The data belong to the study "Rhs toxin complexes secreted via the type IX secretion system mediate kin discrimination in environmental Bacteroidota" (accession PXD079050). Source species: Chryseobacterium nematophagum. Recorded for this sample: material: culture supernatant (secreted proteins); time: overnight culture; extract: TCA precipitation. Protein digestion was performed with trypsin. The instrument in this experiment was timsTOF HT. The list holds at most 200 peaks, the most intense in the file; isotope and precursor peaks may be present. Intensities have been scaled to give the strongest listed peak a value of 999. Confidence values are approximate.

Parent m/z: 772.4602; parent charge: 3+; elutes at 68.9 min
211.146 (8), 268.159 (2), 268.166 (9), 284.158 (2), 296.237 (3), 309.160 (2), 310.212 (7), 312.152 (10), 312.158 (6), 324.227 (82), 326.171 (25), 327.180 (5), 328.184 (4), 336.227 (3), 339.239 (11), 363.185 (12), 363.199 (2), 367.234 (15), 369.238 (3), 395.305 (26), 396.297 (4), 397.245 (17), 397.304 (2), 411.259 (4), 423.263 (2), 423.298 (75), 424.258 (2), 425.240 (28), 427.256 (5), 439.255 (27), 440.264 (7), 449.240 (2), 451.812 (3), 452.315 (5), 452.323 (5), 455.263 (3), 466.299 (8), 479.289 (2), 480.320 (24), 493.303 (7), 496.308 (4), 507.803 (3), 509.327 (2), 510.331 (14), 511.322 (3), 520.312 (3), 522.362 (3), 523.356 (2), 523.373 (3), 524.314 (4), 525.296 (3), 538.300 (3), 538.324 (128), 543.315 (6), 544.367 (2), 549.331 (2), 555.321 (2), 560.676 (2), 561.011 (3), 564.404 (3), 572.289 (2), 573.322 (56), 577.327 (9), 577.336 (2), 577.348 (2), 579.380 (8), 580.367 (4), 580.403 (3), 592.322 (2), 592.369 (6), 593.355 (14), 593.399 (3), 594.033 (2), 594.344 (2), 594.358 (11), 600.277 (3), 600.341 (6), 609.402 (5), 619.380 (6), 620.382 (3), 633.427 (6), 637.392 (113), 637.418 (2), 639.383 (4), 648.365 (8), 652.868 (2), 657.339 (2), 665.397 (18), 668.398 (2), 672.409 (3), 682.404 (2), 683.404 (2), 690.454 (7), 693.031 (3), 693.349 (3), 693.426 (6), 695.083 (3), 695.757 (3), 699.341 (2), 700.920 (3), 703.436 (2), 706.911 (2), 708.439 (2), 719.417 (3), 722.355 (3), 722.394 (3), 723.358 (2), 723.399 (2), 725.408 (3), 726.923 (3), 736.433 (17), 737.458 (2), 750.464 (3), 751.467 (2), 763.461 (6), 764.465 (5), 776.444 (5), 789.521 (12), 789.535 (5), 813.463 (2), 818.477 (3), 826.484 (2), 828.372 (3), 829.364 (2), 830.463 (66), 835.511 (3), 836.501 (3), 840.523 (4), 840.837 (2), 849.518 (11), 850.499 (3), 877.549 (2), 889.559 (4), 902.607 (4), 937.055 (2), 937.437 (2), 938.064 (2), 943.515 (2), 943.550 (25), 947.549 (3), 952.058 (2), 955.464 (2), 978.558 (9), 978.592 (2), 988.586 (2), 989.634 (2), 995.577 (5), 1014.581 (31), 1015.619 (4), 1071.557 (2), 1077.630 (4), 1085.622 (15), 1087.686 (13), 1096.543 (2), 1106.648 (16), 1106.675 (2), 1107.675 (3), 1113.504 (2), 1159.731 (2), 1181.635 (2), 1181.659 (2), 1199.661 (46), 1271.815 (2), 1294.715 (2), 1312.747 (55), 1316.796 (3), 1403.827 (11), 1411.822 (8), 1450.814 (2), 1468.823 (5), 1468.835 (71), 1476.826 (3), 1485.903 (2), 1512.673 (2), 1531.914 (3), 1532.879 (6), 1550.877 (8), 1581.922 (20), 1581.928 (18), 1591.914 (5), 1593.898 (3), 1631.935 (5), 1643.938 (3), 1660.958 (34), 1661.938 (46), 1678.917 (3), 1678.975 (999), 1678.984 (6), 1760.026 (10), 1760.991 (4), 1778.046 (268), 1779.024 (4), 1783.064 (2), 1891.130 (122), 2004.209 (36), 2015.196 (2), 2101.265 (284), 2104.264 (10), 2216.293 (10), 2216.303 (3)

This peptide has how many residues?
22 residues.

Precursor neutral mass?
It comes to 2314.359 Da, via (m/z − 1.00728) × 3.

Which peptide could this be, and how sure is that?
{"VDPLLVPIGVLNAAIEKPISEK": 0.99}

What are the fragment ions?
ion	m/z
y3	363.185
y5	573.322
y7	830.463
y8	943.550
y9	1014.581
y10	1085.622
y10++	543.315
y11	1199.661
y11++	600.341
y12	1312.747
y13	1411.822
y14	1468.835
y15	1581.922
y16	1678.975
y17	1778.046
y18	1891.130
y19	2004.209
y20	2101.265
y21	2216.293
b3	312.158
b4	425.240
b5	538.324
b6	637.392
b15	1485.903
y11-H2O	1181.659
y12-NH3++	648.365
y16-H2O	1660.958
y16-NH3	1661.938
y17-H2O	1760.026
y18-H2O++	937.055
b5-H2O	520.312
b6-H2O	619.380
a3	284.158
a4	397.245
a5	510.331
int PL	211.146
int PIG	268.166
int LVP	310.212
int PLL	324.227
int DPL	326.171
int KPI	339.239
int VPIG	367.234
int PLLV	423.298
int DPLL	439.255
int PIGVL	480.320
int PIGVLN	594.358
b6-H2O isotope	620.382

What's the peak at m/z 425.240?
You are looking at b4 at m/z 425.240, which corresponds to the first 4 residues (VDPL), charge 1+.

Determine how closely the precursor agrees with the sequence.
Computed m/z 772.4577, giving +3.3 ppm error.